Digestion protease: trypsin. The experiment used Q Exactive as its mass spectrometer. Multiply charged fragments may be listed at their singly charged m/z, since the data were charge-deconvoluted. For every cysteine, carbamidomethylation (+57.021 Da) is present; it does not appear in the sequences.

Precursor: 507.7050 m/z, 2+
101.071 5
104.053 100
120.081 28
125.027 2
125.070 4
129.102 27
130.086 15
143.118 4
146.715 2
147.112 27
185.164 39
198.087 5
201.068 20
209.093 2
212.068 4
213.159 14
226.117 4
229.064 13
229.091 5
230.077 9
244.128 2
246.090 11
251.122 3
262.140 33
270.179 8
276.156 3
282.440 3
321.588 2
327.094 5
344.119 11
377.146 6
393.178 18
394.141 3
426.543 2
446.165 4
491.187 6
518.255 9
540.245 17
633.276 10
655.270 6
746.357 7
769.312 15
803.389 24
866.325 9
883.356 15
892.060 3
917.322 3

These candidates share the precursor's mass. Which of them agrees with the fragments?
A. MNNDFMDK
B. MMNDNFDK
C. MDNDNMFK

MNNDFMDK, option A.

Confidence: very strong, 99%
Annotated peaks: immonium M = 104.053; y2 = 262.140; immonium F = 120.081; y1-H2O = 129.102; y1 = 147.112; y3 = 393.178; y4 = 540.245; y7 = 883.356; y1-NH3 = 130.086; y6 = 769.312; b2-NH3 = 229.064; b2 = 246.090; internal NND = 344.119; y7-NH3 = 866.325; internal ND = 230.077; y5 = 655.270; internal NDF = 377.146; internal NNDF = 491.187; internal NN = 229.091; internal DFM = 394.141; y2-H2O = 244.128